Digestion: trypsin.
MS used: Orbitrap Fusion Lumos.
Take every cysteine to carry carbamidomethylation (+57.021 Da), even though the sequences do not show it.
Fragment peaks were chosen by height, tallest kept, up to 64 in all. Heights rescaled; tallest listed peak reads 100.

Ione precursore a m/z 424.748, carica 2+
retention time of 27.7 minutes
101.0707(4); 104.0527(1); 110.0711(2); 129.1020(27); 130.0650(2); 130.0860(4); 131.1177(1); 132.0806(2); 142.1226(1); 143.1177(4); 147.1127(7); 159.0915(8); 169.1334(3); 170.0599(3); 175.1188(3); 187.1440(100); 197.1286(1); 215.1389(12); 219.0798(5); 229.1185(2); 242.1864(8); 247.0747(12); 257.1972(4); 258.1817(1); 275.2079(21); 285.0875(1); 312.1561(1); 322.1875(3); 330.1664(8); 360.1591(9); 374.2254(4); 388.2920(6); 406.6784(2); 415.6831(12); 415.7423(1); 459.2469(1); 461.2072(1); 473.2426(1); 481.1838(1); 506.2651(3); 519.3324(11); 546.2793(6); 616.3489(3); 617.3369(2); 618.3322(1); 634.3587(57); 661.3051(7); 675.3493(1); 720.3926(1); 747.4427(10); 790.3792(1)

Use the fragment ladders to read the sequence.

Precursor (2+) at m/z 424.748: neutral mass 847.481 Da.

The y ladder begins at 19.018 (water plus a proton) and is read from the C-terminus:
y1 147.1127: +128.0949 = K
y2 275.2079: +128.0952 = K
y3 388.2920: +113.0841 = L/I
y4 519.3324: +131.0404 = M
y5 634.3587: +115.0263 = D
y6 747.4427: +113.0840 = L/I
Interval from the last y ion to the full peptide (MH+): 101.05 = T

b ladder (N-terminus first), start = proton (1.007):
b2 215.1389: +214.1316 = maybe L/I + T; order not shown
b3 330.1664: +115.0275 = D
b4 461.2072: +131.0408 = M
From: last b ion; to: whole peptide (MH+ - H2O); difference: 369.27 = a gap that this step does not resolve

The matched peptide is TLDMIKK, calculated mass 847.484 Da. Telling L from I takes more than these masses.

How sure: very high, 99%
Annotated peaks: 104.0527 is Imm-M, 129.1020 is y1-H2O, 130.0860 is y1-NH3, 147.1127 is y1, 187.1440 is a2, 197.1286 is b2-H2O, 215.1389 is b2, 219.0798 is internal-DM-CO, 229.1185 is internal-LD, 242.1864 is internal-IK, 247.0747 is internal-DM, 257.1972 is y2-H2O, 258.1817 is y2-NH3, 275.2079 is y2, 312.1561 is b3-H2O, 330.1664 is b3, 360.1591 is internal-LDM, 374.2254 is y6²⁺, 388.2920 is y3, 415.7423 is prec-H2O²⁺, 461.2072 is b4, 473.2426 is internal-LDMI, 519.3324 is y4, 616.3489 is y5-H2O, 617.3369 is y5-NH3, 634.3587 is y5, 747.4427 is y6